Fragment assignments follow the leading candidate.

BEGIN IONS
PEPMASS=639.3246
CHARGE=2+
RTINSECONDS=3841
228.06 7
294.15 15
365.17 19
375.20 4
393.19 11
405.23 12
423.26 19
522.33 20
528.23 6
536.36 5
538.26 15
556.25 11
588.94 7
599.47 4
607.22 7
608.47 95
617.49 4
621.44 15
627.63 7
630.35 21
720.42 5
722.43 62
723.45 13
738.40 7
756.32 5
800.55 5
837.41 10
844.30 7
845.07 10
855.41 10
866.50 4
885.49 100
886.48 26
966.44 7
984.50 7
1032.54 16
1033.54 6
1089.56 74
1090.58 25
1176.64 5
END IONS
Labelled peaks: 294.15 y2 +FK, 423.26 y3 +E, 522.33 y4 +V, 722.43 y6 +SL, 885.49 y7 +Y, 1032.54 y8 +F, 1089.56 y9 +G, 1176.64 y10 +S, 588.94 y10 2+, 393.19 b4, 556.25 b5 +Y, 756.32 b7 +SL, 855.41 b8 +V, 984.50 b9 +E, 405.23 y3-H2O, 617.49 y5-H2O, 536.36 y9-H2O 2+, 228.06 b3-H2O, 375.20 b4-H2O, 538.26 b5-H2O, 738.40 b7-H2O, 837.41 b8-H2O, 966.44 b9-H2O, 365.17 a4, 528.23 a5, 630.35 precursor-H2O 2+, 723.45 y6 13C, 886.48 y7 13C, 1033.54 y8 13C, 1090.58 y9 13C
Candidate sequences:
  TSGFYSLVEFK (confidence 99%)
Formula: C61H88N12O18
Calculated mass: 1276.6340 Da
Mass error: +0.5 ppm
Backbone bonds with an ion: 8 of 10
Precursor neutral mass: 1276.635 Da
Order not shown by the fragments: S6-L7, F10-K11

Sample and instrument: enzyme=trypsin. Instrument = LTQ Orbitrap Velos; fragmentation = CID. Expect fragment mass errors of up to 0.5 m/z.